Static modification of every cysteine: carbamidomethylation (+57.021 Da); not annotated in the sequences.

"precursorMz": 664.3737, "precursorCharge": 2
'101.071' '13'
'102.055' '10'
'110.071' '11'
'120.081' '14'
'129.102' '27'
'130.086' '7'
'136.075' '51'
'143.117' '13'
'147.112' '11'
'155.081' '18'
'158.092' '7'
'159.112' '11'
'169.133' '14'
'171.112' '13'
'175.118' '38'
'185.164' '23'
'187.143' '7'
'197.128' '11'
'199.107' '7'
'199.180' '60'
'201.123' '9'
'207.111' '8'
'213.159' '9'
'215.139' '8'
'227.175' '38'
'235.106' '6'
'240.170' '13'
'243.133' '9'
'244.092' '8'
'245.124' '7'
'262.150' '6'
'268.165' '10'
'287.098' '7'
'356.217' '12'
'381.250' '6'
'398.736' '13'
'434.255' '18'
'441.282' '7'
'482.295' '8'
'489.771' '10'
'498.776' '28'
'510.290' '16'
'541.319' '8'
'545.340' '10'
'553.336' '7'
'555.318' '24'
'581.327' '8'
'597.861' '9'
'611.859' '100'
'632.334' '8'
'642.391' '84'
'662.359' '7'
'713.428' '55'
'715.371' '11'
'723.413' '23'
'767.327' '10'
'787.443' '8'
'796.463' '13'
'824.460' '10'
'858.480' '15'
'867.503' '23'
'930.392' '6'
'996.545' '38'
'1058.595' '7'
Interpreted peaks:
m/z 175.118: y1
m/z 787.443: y7
m/z 858.480: y8
m/z 1058.595: y10
m/z 199.107: b2
m/z 158.092: y1-NH3
m/z 171.112: a2
m/z 101.071: immonium Q
Best hit: TPASIAAQTQALR (0.90)
Formula: C56H98N18O19
Calculated monoisotopic mass: 1326.7256 Da
Intensity explained: 10%
Bond coverage: 5 of 12

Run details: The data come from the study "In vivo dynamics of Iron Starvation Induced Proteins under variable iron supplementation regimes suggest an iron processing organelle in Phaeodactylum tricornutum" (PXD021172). Origin (species): Phaeodactylum tricornutum. Sample conditions: material: cells. Proteolysis: trypsin. Note that the instrument was Q Exactive Plus.